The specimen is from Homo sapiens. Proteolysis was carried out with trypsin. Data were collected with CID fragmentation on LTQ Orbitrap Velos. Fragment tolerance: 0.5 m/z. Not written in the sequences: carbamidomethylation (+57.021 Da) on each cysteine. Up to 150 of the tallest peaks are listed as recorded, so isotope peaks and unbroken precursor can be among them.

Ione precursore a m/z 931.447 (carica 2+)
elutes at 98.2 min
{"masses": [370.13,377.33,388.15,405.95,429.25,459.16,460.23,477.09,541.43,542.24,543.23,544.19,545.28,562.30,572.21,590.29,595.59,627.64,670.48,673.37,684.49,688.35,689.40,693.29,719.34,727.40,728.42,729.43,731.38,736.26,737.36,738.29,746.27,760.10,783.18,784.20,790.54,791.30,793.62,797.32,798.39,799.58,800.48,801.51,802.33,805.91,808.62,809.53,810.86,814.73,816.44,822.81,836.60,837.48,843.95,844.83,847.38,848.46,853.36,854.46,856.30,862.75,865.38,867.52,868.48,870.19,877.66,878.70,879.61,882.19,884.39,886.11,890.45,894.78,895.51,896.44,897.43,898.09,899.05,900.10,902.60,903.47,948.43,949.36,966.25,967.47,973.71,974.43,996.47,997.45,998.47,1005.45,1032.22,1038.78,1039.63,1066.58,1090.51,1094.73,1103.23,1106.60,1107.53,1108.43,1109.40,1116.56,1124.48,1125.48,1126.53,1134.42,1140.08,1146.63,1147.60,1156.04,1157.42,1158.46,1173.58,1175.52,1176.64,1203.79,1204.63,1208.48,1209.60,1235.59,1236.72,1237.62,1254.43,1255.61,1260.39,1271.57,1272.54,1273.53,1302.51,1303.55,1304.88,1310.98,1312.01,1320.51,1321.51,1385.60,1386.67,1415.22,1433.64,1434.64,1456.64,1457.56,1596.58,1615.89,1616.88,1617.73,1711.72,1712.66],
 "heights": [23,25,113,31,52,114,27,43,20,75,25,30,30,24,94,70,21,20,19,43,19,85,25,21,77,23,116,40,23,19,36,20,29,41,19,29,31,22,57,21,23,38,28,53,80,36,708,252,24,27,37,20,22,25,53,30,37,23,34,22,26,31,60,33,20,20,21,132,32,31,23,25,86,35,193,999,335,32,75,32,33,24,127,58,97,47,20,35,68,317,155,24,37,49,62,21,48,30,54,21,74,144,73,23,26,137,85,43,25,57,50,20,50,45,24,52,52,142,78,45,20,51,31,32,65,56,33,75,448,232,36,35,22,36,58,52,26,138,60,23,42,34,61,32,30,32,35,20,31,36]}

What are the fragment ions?
429.25 [y3 +YDK[Label:2H(4)]], 542.24 [y4 +L], 728.42 [y6 +GE], 896.44 [y8 +PA], 997.45 [y9 +T], 1125.48 [y10 +Q], 1272.54 [y11 +M[Oxidation]], 1385.60 [y12 +I], 1456.64 [y13 +A], 802.33 [y14++ +F], 477.09 [b4], 590.29 [b5 +I], 865.38 [b7 +M[Oxidation]Q], 966.25 [b8 +T], 1134.42 [b10 +PA], 1320.51 [b12 +GE], 1433.64 [b13 +L], 1596.58 [b14 +Y], 1711.72 [b15 +D], 1107.53 [y10-H2O], 1108.43 [y10-NH3], 388.15 [b3-H2O], 459.16 [b4-H2O], 572.21 [b5-H2O], 719.34 [b6-H2O], 847.38 [b7-H2O], 948.43 [b8-H2O], 1302.51 [b12-H2O], 562.30 [a5], 460.23 [b4-H2O isotope], 543.23 [y4 isotope], 729.43 [y6 isotope], 848.46 [b7-H2O isotope], 897.43 [y8 isotope], 998.47 [y9 isotope], 1109.40 [y10-NH3 isotope], 1126.53 [y10 isotope], 1273.53 [y11 isotope], 1321.51 [b12 isotope], 1386.67 [y12 isotope], 1434.64 [b13 isotope], 1457.56 [y13 isotope], 1712.66 [b15 isotope]

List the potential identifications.
EEFAIM[Oxidation]QTPAGELYDK[Label:2H(4)]
How sure: 99%
Alternative assignments: none

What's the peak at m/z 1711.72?
m/z 1711.72 is due to b15, that is, the first 15 residues (EEFAIMQTPAGELYD), charge 1+.

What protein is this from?
Stalled ribosome sensor GCN1 (GCN1, Q92616), residues 761 to 776.

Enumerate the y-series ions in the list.
y3, y4, y6, y8, y9, y10, y11, y12, y13 and y14.

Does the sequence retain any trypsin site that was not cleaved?
It has none.